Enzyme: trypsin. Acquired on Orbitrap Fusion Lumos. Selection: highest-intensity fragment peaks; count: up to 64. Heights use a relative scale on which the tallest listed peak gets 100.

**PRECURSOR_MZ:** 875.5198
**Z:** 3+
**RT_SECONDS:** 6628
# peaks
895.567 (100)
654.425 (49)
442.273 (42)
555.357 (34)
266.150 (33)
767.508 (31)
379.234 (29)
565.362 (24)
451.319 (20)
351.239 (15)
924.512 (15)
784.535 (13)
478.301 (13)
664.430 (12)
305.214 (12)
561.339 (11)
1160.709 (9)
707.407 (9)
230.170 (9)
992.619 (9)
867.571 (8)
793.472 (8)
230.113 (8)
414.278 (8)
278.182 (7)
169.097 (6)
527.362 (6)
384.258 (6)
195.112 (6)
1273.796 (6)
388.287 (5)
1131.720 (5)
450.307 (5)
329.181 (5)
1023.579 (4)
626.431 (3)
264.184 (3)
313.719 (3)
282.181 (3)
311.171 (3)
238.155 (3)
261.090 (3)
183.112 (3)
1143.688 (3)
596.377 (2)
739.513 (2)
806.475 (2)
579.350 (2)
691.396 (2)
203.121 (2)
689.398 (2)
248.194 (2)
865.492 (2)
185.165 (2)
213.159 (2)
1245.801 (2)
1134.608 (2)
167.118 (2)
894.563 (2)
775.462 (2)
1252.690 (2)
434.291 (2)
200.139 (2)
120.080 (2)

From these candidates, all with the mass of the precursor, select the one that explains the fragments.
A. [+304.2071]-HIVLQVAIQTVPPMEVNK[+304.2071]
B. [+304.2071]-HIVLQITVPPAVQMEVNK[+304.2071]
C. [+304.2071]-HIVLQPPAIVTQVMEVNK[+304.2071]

Selected: C, [+304.2071]-HIVLQPPAIVTQVMEVNK[+304.2071]. The matched b and y ions number 13 for A, 13 for B and 18 for C.

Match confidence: almost certain, 99%
Fragment ions: y1 at 451.319 | y2 at 565.362 | y3 at 664.430 | y4 at 793.472 | y5 at 924.512 | y6 at 1023.579 | y8 at 1252.690 | y13^2 at 865.492 | b1 at 442.273 | b2 at 555.357 | b2^2 at 278.182 | b3 at 654.425 | b4 at 767.508 | b4^2 at 384.258 | b5 at 895.567 | b6 at 992.619 | b8 at 1160.709 | b9 at 1273.796 | y1-17 at 434.291 | y4-18 at 775.462 | y7-17 at 1134.608 | b8-17 at 1143.688 | a1 at 414.278 | a2 at 527.362 | a3 at 626.431 | a4 at 739.513 | a5 at 867.571 | a9 at 1245.801 | internal-PP-28 at 167.118 | internal-PA at 169.097 | internal-IV-28 at 185.165 | internal-PP at 195.112 | internal-IV at 213.159 | internal-TQ at 230.113 | internal-ME at 261.090 | internal-PPA at 266.150 | internal-PAI at 282.181 | internal-VTQ-18 at 311.171 | internal-VTQ at 329.181 | internal-PPAI at 379.234 | internal-PPAIV at 478.301 | internal-PPAIVT at 579.350 | cleaved tag at 305.214